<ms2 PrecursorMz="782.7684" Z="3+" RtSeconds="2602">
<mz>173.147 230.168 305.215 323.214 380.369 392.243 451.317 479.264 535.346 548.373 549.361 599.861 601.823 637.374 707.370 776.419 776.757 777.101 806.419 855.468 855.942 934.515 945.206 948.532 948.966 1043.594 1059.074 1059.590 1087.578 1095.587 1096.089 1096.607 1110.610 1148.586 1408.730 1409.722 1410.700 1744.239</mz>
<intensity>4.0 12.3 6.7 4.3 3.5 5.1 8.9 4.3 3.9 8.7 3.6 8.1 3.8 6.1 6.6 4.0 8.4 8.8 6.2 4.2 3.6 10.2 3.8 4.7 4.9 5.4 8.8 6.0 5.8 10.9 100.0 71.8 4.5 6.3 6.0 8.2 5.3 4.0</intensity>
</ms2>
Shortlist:
#1 [+304.2071]-SSPMVQVDEK[+304.2071]GEK[+304.2071], 99%
Molecular formula: C83[13C]21H175N19[15N]6O32S
Precursor error: -10.6 ppm
Bonds covered: 8 of 12
Fragment annotation: 451.317 y(1), 637.374 y(3), 535.346 y(4)++, 599.861 y(5)++, 392.243 b(1), 707.370 b(4), 806.419 b(5), 934.515 b(6), 1148.586 b(8), 855.468 b(10)++, 776.757 parent-H2O+++, 777.101 parent-NH3+++, 305.215 tag ion

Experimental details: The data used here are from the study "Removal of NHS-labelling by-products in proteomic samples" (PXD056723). Species listed for the study: Homo sapiens and Bos taurus. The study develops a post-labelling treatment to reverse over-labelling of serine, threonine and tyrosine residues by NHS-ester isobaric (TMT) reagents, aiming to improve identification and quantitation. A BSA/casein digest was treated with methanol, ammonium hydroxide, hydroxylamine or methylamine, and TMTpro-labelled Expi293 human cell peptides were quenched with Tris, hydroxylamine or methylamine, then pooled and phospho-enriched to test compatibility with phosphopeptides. Conditions of this sample: strain: Expi293; material: cell line tryptic peptides; treatment: Tris quench. The proteins were cleaved with trypsin. MS/MS on Orbitrap Ascend, fragmentation by HCD.